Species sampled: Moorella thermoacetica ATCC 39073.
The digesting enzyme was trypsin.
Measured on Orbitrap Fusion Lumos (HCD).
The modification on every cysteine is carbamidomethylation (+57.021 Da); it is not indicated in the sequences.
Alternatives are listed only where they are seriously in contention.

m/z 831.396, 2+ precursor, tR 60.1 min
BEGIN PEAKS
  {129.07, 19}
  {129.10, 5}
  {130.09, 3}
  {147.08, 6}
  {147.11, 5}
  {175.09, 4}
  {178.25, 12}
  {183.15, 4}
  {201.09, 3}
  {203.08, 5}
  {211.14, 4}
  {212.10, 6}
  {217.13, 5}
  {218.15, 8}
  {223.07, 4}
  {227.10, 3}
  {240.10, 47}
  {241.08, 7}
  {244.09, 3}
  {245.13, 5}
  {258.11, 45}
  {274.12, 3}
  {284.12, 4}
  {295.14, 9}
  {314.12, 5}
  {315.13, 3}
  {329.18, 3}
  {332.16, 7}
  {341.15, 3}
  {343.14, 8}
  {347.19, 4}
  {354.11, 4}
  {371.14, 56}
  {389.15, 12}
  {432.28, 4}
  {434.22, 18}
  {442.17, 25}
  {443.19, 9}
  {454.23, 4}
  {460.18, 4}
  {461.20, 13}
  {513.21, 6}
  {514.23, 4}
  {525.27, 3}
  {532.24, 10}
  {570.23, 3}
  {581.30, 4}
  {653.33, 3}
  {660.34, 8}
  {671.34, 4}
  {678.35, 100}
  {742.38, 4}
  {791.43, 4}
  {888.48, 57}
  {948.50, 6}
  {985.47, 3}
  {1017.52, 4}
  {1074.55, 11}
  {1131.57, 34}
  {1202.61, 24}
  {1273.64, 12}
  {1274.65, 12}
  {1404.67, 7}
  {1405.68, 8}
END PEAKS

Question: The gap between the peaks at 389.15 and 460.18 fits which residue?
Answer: That is a gap of 71.03, so it matches alanine (A) (residue mass 71.04).

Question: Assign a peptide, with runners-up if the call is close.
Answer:
* EQMAAGGEPLPFSEAK (99%)

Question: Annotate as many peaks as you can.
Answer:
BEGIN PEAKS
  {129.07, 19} int(AG)
  {129.10, 5} y1-H2O
  {130.09, 3} y1-NH3
  {147.08, 6} unassigned
  {147.11, 5} y1
  {175.09, 4} int(MA-CO)
  {178.25, 12} unassigned
  {183.15, 4} int(PL-CO)
  {201.09, 3} int(EA)
  {203.08, 5} int(MA)
  {211.14, 4} int(PL)
  {212.10, 6} unassigned
  {217.13, 5} int(PF-CO)
  {218.15, 8} y2
  {223.07, 4} unassigned
  {227.10, 3} int(EP)
  {240.10, 47} b2-H2O
  {241.08, 7} b2-NH3
  {244.09, 3} int(GGE)
  {245.13, 5} int(PF)
  {258.11, 45} b2
  {274.12, 3} int(MAA)
  {284.12, 4} int(GEP)
  {295.14, 9} unassigned
  {314.12, 5} unassigned
  {315.13, 3} int(AGGE)
  {329.18, 3} y3-H2O
  {332.16, 7} int(PFS)
  {341.15, 3} int(GGEP)
  {343.14, 8} unassigned
  {347.19, 4} y3
  {354.11, 4} unassigned
  {371.14, 56} b3-H2O
  {389.15, 12} b3
  {432.28, 4} unassigned
  {434.22, 18} y4
  {442.17, 25} b4-H2O
  {443.19, 9} unassigned
  {454.23, 4} unassigned
  {460.18, 4} b4
  {461.20, 13} int(PFSE)
  {513.21, 6} b5-H2O
  {514.23, 4} unassigned
  {525.27, 3} unassigned
  {532.24, 10} int(PFSEA)
  {570.23, 3} b6-H2O
  {581.30, 4} y5
  {653.33, 3} unassigned
  {660.34, 8} y6-H2O
  {671.34, 4} int(PLPFSE)
  {678.35, 100} y6
  {742.38, 4} unassigned
  {791.43, 4} y7
  {888.48, 57} y8
  {948.50, 6} unassigned
  {985.47, 3} unassigned
  {1017.52, 4} y9
  {1074.55, 11} y10
  {1131.57, 34} y11
  {1202.61, 24} y12
  {1273.64, 12} y13
  {1274.65, 12} y13 13C
  {1404.67, 7} y14
  {1405.68, 8} y14 13C
END PEAKS

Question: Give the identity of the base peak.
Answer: The peak at m/z 678.35 is assigned to y6, which represents the last 6 residues (PFSEAK), charge 1+.

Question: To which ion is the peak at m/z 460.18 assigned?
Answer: The ion at m/z 460.18 is b4, corresponding to the first 4 residues (EQMA), charge 1+.

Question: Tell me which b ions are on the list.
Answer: b2, b3 and b4.

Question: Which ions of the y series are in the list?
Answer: y1, y2, y3, y4, y5, y6, y7, y8, y9, y10, y11, y12, y13 and y14.